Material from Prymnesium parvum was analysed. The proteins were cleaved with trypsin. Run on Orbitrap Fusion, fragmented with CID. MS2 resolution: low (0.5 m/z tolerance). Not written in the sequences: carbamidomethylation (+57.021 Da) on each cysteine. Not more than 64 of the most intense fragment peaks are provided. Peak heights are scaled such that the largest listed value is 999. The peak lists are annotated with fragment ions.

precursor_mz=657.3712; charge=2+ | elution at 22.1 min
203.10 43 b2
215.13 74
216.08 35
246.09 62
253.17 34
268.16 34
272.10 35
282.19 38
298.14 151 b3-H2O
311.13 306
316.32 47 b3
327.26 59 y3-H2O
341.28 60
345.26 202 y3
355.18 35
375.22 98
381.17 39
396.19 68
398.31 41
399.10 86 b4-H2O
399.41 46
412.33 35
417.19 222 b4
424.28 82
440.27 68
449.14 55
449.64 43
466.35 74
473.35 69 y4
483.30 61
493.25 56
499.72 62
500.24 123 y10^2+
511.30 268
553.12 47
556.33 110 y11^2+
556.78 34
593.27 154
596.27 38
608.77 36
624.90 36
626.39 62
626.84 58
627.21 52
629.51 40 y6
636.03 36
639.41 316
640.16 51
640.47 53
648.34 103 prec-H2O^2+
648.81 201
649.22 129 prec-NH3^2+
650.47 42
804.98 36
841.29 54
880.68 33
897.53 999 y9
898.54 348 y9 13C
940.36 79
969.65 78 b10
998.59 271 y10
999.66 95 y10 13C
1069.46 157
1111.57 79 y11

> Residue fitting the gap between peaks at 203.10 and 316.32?
A residue mass of 113.08, that of leucine or isoleucine (L/I), matches the observed gap of 113.22.

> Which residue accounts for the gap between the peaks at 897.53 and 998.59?
The distance between the peaks is 101.06, which fits the residue mass of threonine (T), 101.05.

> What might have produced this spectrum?
TTITPGNGVKPTK
Confidence: confident, 99%

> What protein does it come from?
peptidylprolyl isomerase (AB1Y20_014049, A0AB34IF08), residues 21 to 33.

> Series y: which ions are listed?
y3, y4, y6, y9, y10 and y11.